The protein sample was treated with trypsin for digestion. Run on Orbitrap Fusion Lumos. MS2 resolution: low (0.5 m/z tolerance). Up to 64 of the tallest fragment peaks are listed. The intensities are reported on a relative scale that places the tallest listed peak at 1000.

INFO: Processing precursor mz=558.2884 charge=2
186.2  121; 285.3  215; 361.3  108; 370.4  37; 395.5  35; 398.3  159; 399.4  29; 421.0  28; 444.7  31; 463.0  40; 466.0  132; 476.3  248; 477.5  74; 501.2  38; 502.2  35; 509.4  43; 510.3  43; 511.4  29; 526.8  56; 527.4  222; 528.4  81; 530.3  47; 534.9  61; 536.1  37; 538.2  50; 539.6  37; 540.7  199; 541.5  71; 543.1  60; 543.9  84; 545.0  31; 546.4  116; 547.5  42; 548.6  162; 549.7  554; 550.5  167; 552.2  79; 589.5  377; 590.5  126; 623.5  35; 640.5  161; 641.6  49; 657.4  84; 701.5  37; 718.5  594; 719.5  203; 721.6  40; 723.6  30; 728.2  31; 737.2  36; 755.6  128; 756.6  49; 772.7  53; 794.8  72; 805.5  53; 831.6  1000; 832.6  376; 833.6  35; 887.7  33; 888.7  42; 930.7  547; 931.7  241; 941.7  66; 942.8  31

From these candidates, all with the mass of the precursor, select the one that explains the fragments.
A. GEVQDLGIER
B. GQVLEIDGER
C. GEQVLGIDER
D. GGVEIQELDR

It is B, GQVLEIDGER. The counts of b and y ions that match are 1 for A, 14 for B, 3 for C and 2 for D.

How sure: secure, 99%
Assignments: y3 = 361.3, y4 = 476.3, y5 = 589.5, y6 = 718.5, y7 = 831.6, y8 = 930.7, y8^2 = 466.0, b2 = 186.2, b3 = 285.3, b4 = 398.3, b5 = 527.4, b6 = 640.5, b7 = 755.6, b9 = 941.7, y6-NH3 = 701.5, b5-H2O = 509.4, b6-NH3 = 623.5, a4 = 370.4, parent-H2O^2 = 549.7, b4 iso1 = 399.4, y4 iso1 = 477.5, b5 iso1 = 528.4, y5 iso1 = 590.5, b6 iso1 = 641.6, y6 iso1 = 719.5, b7 iso1 = 756.6, y7 iso1 = 832.6, y8 iso1 = 931.7, b9 iso1 = 942.8